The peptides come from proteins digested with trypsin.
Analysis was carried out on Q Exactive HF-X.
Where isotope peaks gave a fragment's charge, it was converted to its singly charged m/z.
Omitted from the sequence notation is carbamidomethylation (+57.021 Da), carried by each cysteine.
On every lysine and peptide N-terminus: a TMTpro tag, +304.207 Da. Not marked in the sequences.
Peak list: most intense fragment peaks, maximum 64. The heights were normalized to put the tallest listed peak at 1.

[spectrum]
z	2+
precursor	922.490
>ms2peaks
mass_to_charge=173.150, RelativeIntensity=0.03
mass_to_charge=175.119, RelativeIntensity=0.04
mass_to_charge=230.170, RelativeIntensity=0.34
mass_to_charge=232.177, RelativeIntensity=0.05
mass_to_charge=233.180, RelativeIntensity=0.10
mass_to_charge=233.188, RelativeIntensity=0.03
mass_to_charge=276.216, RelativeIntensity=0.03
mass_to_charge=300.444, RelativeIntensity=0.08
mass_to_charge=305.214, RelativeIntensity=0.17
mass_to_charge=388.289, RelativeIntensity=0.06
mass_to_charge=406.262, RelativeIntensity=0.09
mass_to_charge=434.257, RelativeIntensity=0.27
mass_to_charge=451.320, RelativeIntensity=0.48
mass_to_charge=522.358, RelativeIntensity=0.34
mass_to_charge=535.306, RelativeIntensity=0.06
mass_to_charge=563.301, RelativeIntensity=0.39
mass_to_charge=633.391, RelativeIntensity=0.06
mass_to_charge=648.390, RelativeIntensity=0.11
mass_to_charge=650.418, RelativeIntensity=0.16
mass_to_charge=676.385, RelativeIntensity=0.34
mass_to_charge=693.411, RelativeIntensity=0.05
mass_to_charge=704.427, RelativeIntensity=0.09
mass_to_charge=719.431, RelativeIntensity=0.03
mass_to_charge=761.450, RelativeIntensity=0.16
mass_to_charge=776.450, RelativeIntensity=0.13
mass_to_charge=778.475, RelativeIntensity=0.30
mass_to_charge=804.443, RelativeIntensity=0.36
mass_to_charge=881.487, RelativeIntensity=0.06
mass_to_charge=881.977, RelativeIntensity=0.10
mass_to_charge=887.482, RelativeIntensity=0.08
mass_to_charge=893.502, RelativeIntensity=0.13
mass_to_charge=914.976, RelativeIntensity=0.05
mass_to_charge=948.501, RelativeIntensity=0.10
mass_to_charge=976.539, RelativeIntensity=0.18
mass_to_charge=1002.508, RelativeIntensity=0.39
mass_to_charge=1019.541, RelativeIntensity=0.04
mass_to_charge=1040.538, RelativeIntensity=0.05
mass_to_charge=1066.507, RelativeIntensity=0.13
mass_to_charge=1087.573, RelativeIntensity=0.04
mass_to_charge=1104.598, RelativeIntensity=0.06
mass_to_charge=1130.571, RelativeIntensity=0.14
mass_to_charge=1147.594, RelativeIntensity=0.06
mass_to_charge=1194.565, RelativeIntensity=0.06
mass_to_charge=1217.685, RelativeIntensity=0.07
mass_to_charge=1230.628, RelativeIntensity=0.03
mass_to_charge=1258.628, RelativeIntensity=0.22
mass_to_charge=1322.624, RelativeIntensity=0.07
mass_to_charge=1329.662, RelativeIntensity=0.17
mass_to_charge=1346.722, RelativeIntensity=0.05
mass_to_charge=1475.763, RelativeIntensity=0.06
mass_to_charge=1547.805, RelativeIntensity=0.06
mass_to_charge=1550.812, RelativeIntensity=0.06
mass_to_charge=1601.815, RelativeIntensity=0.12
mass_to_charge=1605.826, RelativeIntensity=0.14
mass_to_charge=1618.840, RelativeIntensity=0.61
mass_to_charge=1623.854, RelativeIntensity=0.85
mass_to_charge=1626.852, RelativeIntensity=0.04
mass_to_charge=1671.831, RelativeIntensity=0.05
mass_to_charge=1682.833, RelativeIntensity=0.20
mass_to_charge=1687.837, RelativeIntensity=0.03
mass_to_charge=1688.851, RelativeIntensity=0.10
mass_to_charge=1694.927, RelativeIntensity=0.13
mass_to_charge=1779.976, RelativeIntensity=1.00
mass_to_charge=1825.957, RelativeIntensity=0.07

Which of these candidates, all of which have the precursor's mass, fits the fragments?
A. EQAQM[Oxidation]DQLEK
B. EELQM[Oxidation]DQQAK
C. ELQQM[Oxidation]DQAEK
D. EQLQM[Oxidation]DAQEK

Answer B: EELQM[Oxidation]DQQAK. Count of matched b and y ions: 2 for A, 13 for B, 2 for C and 2 for D.

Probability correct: 99%
Peak annotations:
451.320	y1
522.358	y2
650.418	y3
778.475	y4
893.502	y5
1040.538	y6
434.257	b1
563.301	b2
676.385	b3
804.443	b4
1066.507	b6
1194.565	b7
1322.624	b8
633.391	y3-NH3
761.450	y4-NH3
976.539	y6-CH4SO
1104.598	y7-CH4SO
1217.685	y8-CH4SO
1346.722	y9-CH4SO
887.482	b5-CH4SO
1002.508	b6-CH4SO
1130.571	b7-CH4SO
1258.628	b8-CH4SO
1329.662	b9-CH4SO
406.262	a1
535.306	a2
648.390	a3
776.450	a4
305.214	whole tag